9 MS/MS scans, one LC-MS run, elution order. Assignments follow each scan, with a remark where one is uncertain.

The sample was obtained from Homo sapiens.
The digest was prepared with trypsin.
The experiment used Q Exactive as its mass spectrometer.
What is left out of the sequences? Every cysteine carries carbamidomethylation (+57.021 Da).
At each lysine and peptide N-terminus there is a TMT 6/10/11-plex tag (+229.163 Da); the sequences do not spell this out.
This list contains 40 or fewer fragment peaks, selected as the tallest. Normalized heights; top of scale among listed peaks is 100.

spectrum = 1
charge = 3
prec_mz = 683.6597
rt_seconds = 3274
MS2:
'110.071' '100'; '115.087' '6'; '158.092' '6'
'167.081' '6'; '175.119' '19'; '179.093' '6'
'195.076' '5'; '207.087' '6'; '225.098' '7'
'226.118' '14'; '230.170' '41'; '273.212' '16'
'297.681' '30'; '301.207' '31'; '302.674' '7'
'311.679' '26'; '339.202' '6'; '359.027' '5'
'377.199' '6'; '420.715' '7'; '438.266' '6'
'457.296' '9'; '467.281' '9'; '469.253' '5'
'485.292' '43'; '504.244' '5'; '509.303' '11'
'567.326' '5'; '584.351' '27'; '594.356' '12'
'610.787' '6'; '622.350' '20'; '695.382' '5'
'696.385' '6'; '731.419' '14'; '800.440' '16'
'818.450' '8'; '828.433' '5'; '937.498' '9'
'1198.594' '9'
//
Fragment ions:
  175.119 y1
  584.351 y5
  731.419 y6
  301.207 b1
  485.292 b3
  622.350 b4
  311.679 b4^2
  377.199 b5^2
  420.715 b6^2
  158.092 y1-NH3
  567.326 y5-NH3
  800.440 y7-H3PO4
  937.498 y8-H3PO4
  469.253 y8-H3PO4^2
  1198.594 y11-H3PO4
  467.281 b3-H2O
  302.674 b4-H2O^2
  610.787 b10-H3PO4^2
  273.212 a1
  457.296 a3
  594.356 a4
  207.087 SH-H2O internal
  225.098 SH internal
  226.118 PQ internal
  339.202 PQL internal
  110.071 H immonium
  230.170 tag ion
Putative IDs:
  APSHMSSSHS[Phospho]FPQLAR: 95%
Mods: phosphorylation on S10
Elemental formula: C82[13C]4H135N25[15N]O28PS
Calculated monoisotopic mass: 2047.9502 Da
Explained intensity: 82%
Observed mass: 2047.957 Da
Order not shown by the fragments: P2-S3, S7-S10, P12-A15

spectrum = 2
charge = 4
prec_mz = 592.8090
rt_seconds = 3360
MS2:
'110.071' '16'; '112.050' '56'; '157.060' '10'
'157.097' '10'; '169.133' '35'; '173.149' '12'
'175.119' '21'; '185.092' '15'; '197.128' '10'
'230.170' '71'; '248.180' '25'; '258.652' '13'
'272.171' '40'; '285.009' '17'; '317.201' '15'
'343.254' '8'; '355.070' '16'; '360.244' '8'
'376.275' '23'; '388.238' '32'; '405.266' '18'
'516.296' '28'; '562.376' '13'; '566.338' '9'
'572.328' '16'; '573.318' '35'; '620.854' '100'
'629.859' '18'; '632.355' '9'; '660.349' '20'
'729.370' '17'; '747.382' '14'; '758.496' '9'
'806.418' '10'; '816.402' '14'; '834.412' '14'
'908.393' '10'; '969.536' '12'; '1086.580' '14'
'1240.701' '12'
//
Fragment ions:
  175.119 y1
  272.171 y2
  317.201 b1
  388.238 b2
  516.296 b3
  573.318 b4
  660.349 b5
  747.382 b6
  834.412 b7
  572.328 y8-H3PO4^2
  1240.701 y9-H3PO4
  620.854 y9-H3PO4^2
  729.370 b6-H2O
  816.402 b7-H2O
  360.244 a2
  632.355 a5
  806.418 a7
  157.097 SP-CO internal
  169.133 PV-CO internal
  185.092 SP internal
  197.128 PV internal
  230.170 tag ion
Putative IDs:
  SAQGSSSPVPSMVQKS[Phospho]PR: 95%
  SAQGSSSPVPS[Phospho]MVQKSPR: 5%
Mods: phosphorylation on S16
Elemental formula: C91[13C]8H169N26[15N]2O34PS
Calculated monoisotopic mass: 2367.2023 Da
Explained intensity: 65%
Observed mass: 2367.207 Da
Order not shown by the fragments: P8-S16

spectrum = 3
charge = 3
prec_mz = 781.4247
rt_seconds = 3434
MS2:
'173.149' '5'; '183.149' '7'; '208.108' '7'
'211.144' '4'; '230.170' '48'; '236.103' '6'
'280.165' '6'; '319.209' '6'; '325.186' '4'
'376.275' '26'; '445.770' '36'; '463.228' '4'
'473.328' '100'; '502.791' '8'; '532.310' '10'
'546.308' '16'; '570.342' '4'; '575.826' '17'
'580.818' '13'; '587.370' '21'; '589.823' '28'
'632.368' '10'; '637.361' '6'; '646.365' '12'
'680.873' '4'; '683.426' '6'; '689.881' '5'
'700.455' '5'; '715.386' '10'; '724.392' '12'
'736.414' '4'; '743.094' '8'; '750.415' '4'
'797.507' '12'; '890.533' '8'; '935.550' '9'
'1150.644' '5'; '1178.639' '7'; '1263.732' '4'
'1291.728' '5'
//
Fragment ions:
  376.275 y1
  473.328 y2
  587.370 y3
  700.455 y4
  797.507 y5
  890.533 b4
  445.770 b4^2
  502.791 b5^2
  546.308 b6^2
  1178.639 b7
  589.823 b7^2
  1291.728 b8
  646.365 b8^2
  689.881 b9^2
  570.342 y3-NH3
  683.426 y4-NH3
  580.818 b7-H2O^2
  637.361 b8-H2O^2
  680.873 b9-H2O^2
  724.392 b10-H3PO4^2
  1150.644 a7
  1263.732 a8
  183.149 PL-CO internal
  211.144 PL internal
  325.186 PLN internal
  230.170 tag ion
Putative IDs:
  SKTDNSSLSS[Phospho]PLNPK: 85%
  SKTDNSSLS[Phospho]SPLNPK: 15%
Mods: phosphorylation on S10
Elemental formula: C89[13C]12H172N22[15N]3O35P
Calculated monoisotopic mass: 2341.2499 Da
Explained intensity: 79%
Observed mass: 2341.252 Da
Order not shown by the fragments: S1-D4

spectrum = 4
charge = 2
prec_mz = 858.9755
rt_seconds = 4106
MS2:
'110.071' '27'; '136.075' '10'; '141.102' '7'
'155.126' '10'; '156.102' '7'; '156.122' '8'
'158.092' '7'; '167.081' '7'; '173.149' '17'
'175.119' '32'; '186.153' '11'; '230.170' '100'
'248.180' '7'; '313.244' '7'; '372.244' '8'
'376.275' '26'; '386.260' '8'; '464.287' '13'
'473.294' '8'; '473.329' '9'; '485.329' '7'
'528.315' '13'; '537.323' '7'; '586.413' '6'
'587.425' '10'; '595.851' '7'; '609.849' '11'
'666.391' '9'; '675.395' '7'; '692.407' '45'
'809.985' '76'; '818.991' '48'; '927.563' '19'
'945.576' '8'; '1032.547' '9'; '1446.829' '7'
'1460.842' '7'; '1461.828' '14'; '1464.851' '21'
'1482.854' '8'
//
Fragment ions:
  175.119 y1
  692.407 y5
  587.425 b1
  158.092 y1-NH3
  675.395 y5-NH3
  1032.547 y9-H3PO4
  927.563 b5-H3PO4
  464.287 b5-H3PO4^2
  528.315 b6-H3PO4^2
  609.849 b7-H3PO4^2
  666.391 b8-H3PO4^2
  809.985 p-H3PO4^2
  136.075 Y immonium
  230.170 tag ion
Putative IDs:
  KGS[Phospho]VDQYLLR: 99%
Mods: phosphorylation on S3
Elemental formula: C68[13C]8H128N17[15N]2O23P
Calculated monoisotopic mass: 1715.9377 Da
Explained intensity: 54%
Observed mass: 1715.936 Da
Order not shown by the fragments: G2-D5, Q6-L9

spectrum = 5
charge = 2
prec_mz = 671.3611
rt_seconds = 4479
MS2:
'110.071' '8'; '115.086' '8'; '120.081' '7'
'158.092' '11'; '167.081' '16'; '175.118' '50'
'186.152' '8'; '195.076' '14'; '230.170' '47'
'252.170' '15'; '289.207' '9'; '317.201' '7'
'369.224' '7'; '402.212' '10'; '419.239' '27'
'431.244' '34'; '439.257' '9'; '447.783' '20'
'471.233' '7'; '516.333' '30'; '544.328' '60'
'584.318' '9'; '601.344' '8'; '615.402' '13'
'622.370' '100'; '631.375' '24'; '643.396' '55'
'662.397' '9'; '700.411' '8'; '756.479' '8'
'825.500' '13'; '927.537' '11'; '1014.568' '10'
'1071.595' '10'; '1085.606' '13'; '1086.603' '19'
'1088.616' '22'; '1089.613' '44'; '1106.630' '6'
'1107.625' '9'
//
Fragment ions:
  175.118 y1
  419.239 y3
  317.201 b1
  431.244 b3
  544.328 b4
  643.396 b5
  756.479 b6
  158.092 y1-NH3
  402.212 y3-NH3
  601.344 y5-H3PO4
  700.411 y6-H3PO4
  927.537 y9-H3PO4
  825.500 b7-H3PO4
  289.207 a1
  516.333 a4
  615.402 a5
  622.370 p-H3PO4^2
  120.081 F immonium
  230.170 tag ion
Putative IDs:
  SGGIVIS[Phospho]PFR: 99%
Mods: phosphorylation on S7
Elemental formula: C55[13C]4H98N14[15N]O18P
Calculated monoisotopic mass: 1340.7056 Da
Explained intensity: 64%
Observed mass: 1340.708 Da
Order not shown by the fragments: P8-F9

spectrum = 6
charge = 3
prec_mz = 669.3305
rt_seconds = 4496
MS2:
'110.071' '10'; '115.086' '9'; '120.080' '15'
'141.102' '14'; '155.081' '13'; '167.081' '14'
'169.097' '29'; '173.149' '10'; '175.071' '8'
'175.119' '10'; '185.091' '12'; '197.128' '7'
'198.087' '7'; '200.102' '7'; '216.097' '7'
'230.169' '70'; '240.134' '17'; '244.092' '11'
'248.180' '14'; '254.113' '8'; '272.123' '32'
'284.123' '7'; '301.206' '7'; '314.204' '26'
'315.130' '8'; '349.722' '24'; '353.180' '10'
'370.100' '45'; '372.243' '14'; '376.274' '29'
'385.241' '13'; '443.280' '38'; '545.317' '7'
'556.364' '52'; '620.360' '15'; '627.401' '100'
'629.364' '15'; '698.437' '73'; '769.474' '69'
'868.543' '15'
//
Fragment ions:
  370.100 y3
  301.206 b1
  372.243 b2
  443.280 b3
  556.364 b4
  627.401 b5
  698.437 b6
  769.474 b7
  868.543 b8
  175.071 y2-H3PO4
  272.123 y3-H3PO4
  141.102 PA-CO internal
  169.097 PA internal
  198.087 ASG-H2O internal
  200.102 AQ internal
  216.097 ASG internal
  240.134 PAA internal
  244.092 QD internal
  284.123 DPA internal
  315.130 AQD internal
  230.169 tag ion
Putative IDs:
  AAALAAAVAQDPAASGAPS[Phospho]S: 55%
  AAALAAAVAQDPAASGAPSS[Phospho]: 45%
Observed mass: 2004.970 Da

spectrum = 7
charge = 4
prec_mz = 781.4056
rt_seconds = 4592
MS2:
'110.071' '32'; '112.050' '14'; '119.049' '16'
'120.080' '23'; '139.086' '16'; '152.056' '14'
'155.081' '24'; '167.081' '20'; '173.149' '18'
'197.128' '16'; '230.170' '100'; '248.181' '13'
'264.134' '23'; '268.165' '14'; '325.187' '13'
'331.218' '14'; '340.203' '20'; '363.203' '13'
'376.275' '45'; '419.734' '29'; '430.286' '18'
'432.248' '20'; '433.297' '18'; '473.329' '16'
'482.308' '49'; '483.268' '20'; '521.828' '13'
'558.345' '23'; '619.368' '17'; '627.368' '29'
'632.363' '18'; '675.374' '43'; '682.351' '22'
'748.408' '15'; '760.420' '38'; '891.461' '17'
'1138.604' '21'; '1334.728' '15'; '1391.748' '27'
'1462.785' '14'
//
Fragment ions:
  482.308 y4
  619.368 y5
  1138.604 y10
  1334.728 y12
  1391.748 y13
  1462.785 y14
  331.218 b1
  430.286 b2
  558.345 b3
  627.368 b4-H3PO4
  268.165 PGL internal
  325.187 AGPV internal
  110.071 H immonium
  230.170 tag ion
Putative IDs:
  TVQS[Phospho]PNSSVPSPGLAGPVTMTSVHPPIR: 85%
  another sequence or form: 15%
Mods: phosphorylation on S4
Elemental formula: C130[13C]4H222N36[15N]O44PS
Calculated monoisotopic mass: 3121.5834 Da
Explained intensity: 41%
Observed mass: 3121.593 Da
Order not shown by the fragments: S4-L14, P17-V18, T19-V23, P25-R28

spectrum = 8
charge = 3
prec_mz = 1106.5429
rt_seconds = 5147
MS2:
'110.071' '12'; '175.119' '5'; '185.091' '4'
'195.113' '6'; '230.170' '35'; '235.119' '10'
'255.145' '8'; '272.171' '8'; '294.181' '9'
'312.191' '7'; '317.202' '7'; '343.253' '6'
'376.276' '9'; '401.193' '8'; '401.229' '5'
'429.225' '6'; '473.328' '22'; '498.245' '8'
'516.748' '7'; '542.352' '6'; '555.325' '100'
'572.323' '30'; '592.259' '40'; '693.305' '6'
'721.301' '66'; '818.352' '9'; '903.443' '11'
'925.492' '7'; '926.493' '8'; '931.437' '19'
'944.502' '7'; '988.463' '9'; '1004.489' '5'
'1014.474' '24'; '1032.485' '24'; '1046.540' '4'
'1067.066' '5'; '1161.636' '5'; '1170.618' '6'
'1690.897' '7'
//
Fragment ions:
  175.119 y1
  272.171 y2
  555.325 y5
  1161.636 y10
  1690.897 y15
  317.202 b1
  592.259 b3
  721.301 b4
  818.352 b5
  931.437 b6
  1032.485 b7
  255.145 y2-NH3
  1014.474 b7-H2O
  693.305 a4
  903.443 a6
  1004.489 a7
  185.091 SP internal
  195.113 PP internal
  235.119 PH internal
  294.181 PLT-H2O internal
  312.191 PLT internal
  429.225 PPPH internal
  110.071 H immonium
  230.170 tag ion
Putative IDs:
  SCDEPLTPPPHS[Phospho]PTSMLQLIHDPVSPR: 85%
  another sequence or form: 15%
Mods: phosphorylation on S12
Elemental formula: C138[13C]4H227N37[15N]O47PS2
Calculated monoisotopic mass: 3316.5824 Da
Explained intensity: 75%
Observed mass: 3316.607 Da
Order not shown by the fragments: C2-D3, P8-S12, P13-L17, Q18-D22, P23-S25

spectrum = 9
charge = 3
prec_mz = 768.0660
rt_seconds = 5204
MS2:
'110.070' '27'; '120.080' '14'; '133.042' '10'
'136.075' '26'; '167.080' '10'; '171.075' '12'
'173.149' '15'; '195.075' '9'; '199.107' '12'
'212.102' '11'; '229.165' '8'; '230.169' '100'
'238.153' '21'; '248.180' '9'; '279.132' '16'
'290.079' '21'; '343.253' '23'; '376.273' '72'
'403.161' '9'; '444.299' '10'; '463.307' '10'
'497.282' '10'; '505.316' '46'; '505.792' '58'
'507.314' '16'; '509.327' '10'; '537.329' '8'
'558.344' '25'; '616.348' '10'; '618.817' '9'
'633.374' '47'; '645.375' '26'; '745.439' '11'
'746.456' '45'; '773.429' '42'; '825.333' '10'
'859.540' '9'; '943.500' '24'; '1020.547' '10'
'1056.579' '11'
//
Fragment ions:
  376.273 y1
  505.316 y2
  633.374 y3
  746.456 y4
  859.540 y5
  343.253 b1
  444.299 b2
  558.344 b3
  645.375 b4
  773.429 b5
  616.348 y3-NH3
  943.500 b7-H3PO4
  1056.579 b8-H3PO4
  745.439 a5
  290.079 CE internal
  403.161 LCE internal
  133.042 C(cam) immonium
  230.169 tag ion
Putative IDs:
  LTNSQTS[Phospho]LCEILQEK: 70%
  LTNSQT[Phospho]SLCEILQEK: 30%
Observed mass: 2301.176 Da